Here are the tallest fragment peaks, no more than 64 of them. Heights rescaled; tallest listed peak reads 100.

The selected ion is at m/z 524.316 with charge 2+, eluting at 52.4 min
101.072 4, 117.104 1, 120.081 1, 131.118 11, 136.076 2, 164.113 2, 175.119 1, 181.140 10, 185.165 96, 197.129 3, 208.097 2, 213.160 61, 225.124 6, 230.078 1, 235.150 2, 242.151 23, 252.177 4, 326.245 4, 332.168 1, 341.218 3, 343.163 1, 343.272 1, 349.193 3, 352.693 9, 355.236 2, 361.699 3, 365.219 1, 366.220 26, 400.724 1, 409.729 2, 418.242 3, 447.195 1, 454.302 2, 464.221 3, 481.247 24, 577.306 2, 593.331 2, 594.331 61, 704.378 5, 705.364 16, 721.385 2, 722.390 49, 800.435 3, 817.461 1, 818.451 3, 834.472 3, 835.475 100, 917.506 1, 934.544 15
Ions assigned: {"y1 +R[Label:13C(6)]": 181.140, "y2 +A": 252.177, "y3 +N": 366.220, "y4 +D": 481.247, "y5 +I": 594.331, "y6 +Q": 722.390, "y6^2": 361.699, "y7 +L": 835.475, "y7^2": 418.242, "y8 +V": 934.544, "b2 +IV": 213.160, "b3 +L": 326.245, "b4 +Q": 454.302, "y1-17": 164.113, "y2-17": 235.150, "y3-17": 349.193, "y4-17": 464.221, "y5-17": 577.306, "y6-18": 704.378, "y6-17": 705.364, "y6-18^2": 352.693, "y7-18": 817.461, "y7-17": 818.451, "y7-17^2": 409.729, "a2": 185.165, "int DN": 230.078, "int LQ": 242.151, "int VLQ": 341.218, "int IDN": 343.163, "int LQI": 355.236, "immonium Q": 101.072}
Rank 1: IVLQIDNAR[Label:13C(6)] - 0.99
Modifications: a heavy SILAC label on R9
Elemental formula: C39[13C]6H80N14O14
Calculated monoisotopic mass: 1046.6180 Da
Intensity explained: 92%
Bond coverage: 8 of 8
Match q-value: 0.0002
Observed mass: 1046.617 Da
Residues whose order the peaks leave open: none

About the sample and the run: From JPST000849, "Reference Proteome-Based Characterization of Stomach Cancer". Material from Homo sapiens was analysed. Sample conditions: strain: MKN-74; material: cells; health: stomach cancer; fraction: fraction 7. Proteins were cut into peptides with trypsin. Spectra were recorded on Q Exactive using HCD fragmentation.